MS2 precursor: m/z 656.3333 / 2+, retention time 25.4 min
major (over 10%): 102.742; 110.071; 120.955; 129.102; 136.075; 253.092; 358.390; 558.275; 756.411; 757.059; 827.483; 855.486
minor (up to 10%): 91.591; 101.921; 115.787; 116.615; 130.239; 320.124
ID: RTWNVVVHDW
Chance of being right: 0.90
Formula: C61H86N18O15
Calculated monoisotopic mass: 1310.6520 Da
Matched intensity: 66%
Bonds covered: 4 of 9
Neutral mass: 1310.652 Da
Assigned peaks: immonium H (110.071); internal-HD (253.092); a7 (827.483); b6 (756.411); b4 (558.275); b7 (855.486); y2 (320.124)

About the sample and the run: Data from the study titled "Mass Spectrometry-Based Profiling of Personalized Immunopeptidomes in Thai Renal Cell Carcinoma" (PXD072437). The sample under study is from Homo sapiens. Conditions of this sample: material: kidney tumour tissue; clinical group: renal cell carcinoma; extract: HLA class I immunopeptides (W6/32 immunoprecipitation); fraction: 5. Enzyme field: none; sample not digested. The experiment used Q Exactive HF as its mass spectrometer.